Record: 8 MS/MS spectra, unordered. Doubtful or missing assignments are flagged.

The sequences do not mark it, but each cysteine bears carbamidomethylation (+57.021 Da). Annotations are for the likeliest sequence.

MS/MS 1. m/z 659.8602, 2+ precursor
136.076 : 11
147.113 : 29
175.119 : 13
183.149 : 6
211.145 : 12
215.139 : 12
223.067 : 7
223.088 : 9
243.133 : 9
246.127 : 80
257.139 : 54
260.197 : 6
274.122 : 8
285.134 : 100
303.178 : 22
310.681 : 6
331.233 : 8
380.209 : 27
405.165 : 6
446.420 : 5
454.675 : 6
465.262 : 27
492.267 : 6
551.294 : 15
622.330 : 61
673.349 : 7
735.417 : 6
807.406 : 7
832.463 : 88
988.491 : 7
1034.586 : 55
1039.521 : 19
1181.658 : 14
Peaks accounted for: 147.11 = y1 | 260.20 = y2 | 331.23 = y3 | 1034.59 = y9 | 1181.66 = y10 | 285.13 = b2 | 673.35 = b5 | 988.49 = b8 | 380.21 = b3-H2O | 257.14 = a2
Assignment: HFLFQLSDALK
Reliability: almost certain, 99%
Bond coverage: 6 of 10
From protein: Putative AAA+ ATPase associated with various cellular activities (NVIE_006870, A0A060HNY1)
Protein positions: 689-699
Residues the ladder does not order: L3-Q5, L6-D8

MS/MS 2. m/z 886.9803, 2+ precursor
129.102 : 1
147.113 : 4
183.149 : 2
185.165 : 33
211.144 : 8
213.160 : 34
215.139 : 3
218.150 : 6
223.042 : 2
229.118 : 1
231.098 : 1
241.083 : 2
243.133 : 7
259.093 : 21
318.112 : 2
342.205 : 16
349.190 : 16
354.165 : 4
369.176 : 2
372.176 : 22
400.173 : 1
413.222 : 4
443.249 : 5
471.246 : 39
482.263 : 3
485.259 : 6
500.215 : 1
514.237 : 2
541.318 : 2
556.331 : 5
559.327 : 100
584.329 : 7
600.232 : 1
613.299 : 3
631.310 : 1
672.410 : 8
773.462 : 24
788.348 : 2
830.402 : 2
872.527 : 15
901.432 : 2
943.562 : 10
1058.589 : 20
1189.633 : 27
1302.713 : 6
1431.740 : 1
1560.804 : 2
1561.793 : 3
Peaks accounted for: 147.11 = y1 | 218.15 = y2 | 349.19 = y3 | 559.33 = y5 | 672.41 = y6 | 773.46 = y7 | 872.53 = y8 | 943.56 = y9 | 1058.59 = y10 | 1189.63 = y11 | 1302.71 = y12 | 1431.74 = y13 | 1560.80 = y14 | 213.16 = b2 | 342.21 = b3 | 471.25 = b4 | 584.33 = b5 | 830.40 = b7 | 901.43 = b8 | 129.10 = y1-H2O | 185.17 = a2 | 443.25 = a4 | 556.33 = a5 | 183.15 = int. IP-CO | 211.14 = int. IP | 215.14 = int. TI | 231.10 = int. EE-CO | 241.08 = int. EE-H2O | 243.13 = int. IE | 259.09 = int. EE | 318.11 = int. MDA | 354.17 = int. IEE-H2O | 372.18 = int. IEE | 413.22 = int. PIMA | 485.26 = int. IEEI
Assignment: VIEEIMDAVTIPIMAK
Reliability: almost certain, 99%
Bond coverage: 13 of 15
From protein: Pyridoxal 5'-phosphate synthase subunit PdxS (pdxS, A0A060HUX4)
Protein positions: 91-106
Residues the ladder does not order: V1-I2, P12-I13

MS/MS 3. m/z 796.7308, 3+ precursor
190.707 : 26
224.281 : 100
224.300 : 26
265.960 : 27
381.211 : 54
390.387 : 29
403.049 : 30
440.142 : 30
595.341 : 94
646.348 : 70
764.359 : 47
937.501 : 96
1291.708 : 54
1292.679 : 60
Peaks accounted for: 381.21 = y3 | 595.34 = y5 | 937.50 = y8 | 1291.71 = y12 | 646.35 = y12(2+) | 764.36 = b7
Assignment: IGLDYAMFGEPSGIDNITIAYK
Reliability: about even, 60%

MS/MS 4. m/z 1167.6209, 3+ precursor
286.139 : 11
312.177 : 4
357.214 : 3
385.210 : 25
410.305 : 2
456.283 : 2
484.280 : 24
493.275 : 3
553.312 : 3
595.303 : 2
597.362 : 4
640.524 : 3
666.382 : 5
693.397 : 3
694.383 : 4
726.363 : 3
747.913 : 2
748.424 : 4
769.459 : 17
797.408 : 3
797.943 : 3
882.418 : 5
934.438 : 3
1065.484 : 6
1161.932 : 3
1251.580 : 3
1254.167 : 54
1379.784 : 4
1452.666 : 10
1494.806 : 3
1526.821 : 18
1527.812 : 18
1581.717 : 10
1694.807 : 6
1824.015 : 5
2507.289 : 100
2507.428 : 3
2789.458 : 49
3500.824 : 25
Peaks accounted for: 1526.82 = y14 | 1824.02 = y17 | 2507.29 = y24 | 1254.17 = y24(2+) | 286.14 = b3 | 385.21 = b4 | 484.28 = b5 | 597.36 = b6 | 693.40 = b7-H2O | 694.38 = b7-NH3 | 357.21 = a4 | 456.28 = a5 | 1161.93 = parent-NH3(3+) | 1527.81 = y14 isotope
Assignment: GDLVVLNPSVPPGTSEDVVVPILEKESGGLQAER
Reliability: about even, 60%

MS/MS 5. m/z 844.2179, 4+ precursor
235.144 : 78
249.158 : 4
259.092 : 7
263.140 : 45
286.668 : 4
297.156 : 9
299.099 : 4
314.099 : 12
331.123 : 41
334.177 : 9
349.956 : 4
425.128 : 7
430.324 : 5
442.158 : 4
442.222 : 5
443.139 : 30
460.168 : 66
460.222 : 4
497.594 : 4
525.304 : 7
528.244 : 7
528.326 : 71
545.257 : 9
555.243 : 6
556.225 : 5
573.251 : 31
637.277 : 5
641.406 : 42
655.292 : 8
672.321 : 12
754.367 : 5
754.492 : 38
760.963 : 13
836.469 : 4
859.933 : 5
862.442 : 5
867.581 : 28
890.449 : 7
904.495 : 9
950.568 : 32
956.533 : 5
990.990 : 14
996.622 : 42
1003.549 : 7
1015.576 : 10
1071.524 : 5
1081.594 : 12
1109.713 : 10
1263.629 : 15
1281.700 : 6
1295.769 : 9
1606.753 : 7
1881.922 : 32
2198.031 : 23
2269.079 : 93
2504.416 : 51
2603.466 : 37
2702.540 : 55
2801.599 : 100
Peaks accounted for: 528.33 = y4 | 641.41 = y5 | 754.49 = y6 | 867.58 = y7 | 996.62 = y8 | 1109.71 = y9 | 1295.77 = y11 | 760.96 = y13(2+) | 2504.42 = y23 | 2603.47 = y24 | 2702.54 = y25 | 2801.60 = y26 | 331.12 = b3 | 460.17 = b4 | 573.25 = b5 | 672.32 = b6 | 314.10 = b3-NH3 | 442.16 = b4-H2O | 443.14 = b4-NH3 | 555.24 = b5-H2O | 556.23 = b5-NH3 | 655.29 = b6-NH3 | 754.37 = b7-NH3 | 545.26 = a5 | 259.09 = int. EE | 442.22 = int. GRPM | 525.30 = int. PKDAL
Assignment: SNEEIVVVGDGRPMGIVTPKDALELILPQKR
Reliability: highly likely, 90%
Bond coverage: 14 of 30
From protein: Putative inosine-5'-monophosphate dehydrogenase (NVIE_023640, A0A060HJ75)
Protein positions: 202-232
Residues the ladder does not order: S1-E3, G9-T18, P19-K20, D21-A22, P28-R31

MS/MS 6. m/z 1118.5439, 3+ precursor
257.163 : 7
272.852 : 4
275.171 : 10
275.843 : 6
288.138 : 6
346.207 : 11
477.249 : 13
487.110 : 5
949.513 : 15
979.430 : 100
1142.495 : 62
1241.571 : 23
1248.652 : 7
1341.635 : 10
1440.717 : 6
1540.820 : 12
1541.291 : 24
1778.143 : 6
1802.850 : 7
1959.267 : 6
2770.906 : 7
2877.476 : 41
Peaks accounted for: 979.43 = y9 | 1142.50 = y10 | 1241.57 = y11 | 949.51 = b9 | 1248.65 = b12
Assignment: LTGNLEHIALADYGMSDLVVVYPCTANTMGK
Reliability: about even, 60%

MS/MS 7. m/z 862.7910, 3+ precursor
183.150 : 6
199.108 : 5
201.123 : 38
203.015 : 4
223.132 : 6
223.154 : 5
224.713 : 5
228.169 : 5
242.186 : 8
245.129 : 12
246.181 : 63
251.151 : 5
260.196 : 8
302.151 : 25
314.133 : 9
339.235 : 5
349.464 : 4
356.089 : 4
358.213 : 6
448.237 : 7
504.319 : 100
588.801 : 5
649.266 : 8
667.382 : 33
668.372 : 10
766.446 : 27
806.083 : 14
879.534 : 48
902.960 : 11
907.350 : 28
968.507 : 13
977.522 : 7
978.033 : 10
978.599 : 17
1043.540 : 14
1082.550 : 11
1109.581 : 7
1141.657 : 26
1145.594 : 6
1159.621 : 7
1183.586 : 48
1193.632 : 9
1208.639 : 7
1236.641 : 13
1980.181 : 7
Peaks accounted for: 260.20 = y2 | 504.32 = y4 | 667.38 = y5 | 766.45 = y6 | 879.53 = y7 | 978.60 = y8 | 1141.66 = y9 | 977.52 = y16(2+) | 1193.63 = y20(2+) | 201.12 = b2 | 242.19 = y2-H2O | 199.11 = int. TP | 245.13 = int. PF | 302.15 = int. PGF | 358.21 = int. PFI | 649.27 = int. PGFMTD
Assignment: VTPGFMTDEEPLKYVIVYPFIK
Reliability: highly likely, 90%
Bond coverage: 9 of 21
From protein: Putative chlorite dismutase (NVIE_029620, A0A060HQ41)
Protein positions: 129-150
Residues the ladder does not order: V1-T2, P3-M6, T7-K13, P19-F20, I21-K22

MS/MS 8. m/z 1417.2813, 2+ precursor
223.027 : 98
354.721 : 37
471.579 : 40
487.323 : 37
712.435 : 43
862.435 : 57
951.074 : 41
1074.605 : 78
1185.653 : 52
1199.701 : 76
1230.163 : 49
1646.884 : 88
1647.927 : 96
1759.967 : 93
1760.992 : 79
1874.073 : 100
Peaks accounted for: 487.32 = y4 | 1199.70 = y12 | 1646.88 = y17 | 1759.97 = y18 | 1230.16 = y25(2+) | 862.44 = b8
Assignment: VFQTTGDIVLLTTSGTGAVEASVVNLIK
Reliability: about even, 60%

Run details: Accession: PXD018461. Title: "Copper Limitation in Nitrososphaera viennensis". The material is from Nitrososphaera viennensis EN76. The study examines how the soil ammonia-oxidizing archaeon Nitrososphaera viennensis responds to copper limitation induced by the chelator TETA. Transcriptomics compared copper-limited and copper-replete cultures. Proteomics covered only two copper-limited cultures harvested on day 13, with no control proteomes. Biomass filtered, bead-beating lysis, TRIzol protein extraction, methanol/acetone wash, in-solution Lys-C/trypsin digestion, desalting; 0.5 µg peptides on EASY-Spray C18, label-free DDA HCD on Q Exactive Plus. The enzyme used for digestion was trypsin. Analysis was carried out on Q Exactive Plus. The software merged each recognised isotope cluster into one peak at charge 1.